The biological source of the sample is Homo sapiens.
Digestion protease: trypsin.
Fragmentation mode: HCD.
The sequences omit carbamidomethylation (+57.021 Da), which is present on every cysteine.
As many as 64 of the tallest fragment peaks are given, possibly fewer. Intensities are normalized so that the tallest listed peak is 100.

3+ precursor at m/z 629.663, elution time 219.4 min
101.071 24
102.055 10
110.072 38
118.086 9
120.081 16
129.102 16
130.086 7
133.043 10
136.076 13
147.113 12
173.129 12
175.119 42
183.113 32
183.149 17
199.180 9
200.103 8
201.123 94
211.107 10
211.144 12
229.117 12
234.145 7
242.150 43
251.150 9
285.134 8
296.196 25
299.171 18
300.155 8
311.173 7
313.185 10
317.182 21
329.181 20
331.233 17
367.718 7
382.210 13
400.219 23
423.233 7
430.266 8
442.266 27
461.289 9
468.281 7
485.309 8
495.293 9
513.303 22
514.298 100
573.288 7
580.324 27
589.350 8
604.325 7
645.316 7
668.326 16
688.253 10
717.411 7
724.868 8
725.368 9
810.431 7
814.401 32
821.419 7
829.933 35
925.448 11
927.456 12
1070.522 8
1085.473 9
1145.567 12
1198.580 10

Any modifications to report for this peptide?
No, none.

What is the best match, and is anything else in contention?
EVPLLHQQQGQDPLER
Assignment confidence: confident

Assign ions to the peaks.
175.119 y1, 514.298 y4, 814.401 y7, 1070.522 y9, 1198.580 y10, 668.326 y11++, 724.868 y12++, 829.933 y14++, 229.117 b2, 400.219 y3-NH3, 821.419 y14-NH3++, 211.107 b2-H2O, 102.055 a1, 201.123 a2, 183.149 int PL-CO, 211.144 int PL, 251.150 int LH, 461.289 int PLLH, 589.350 int PLLHQ, 101.071 immonium Q, 110.072 immonium H, 725.368 y12++ isotope

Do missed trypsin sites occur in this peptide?
No missed sites.

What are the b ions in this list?
b2.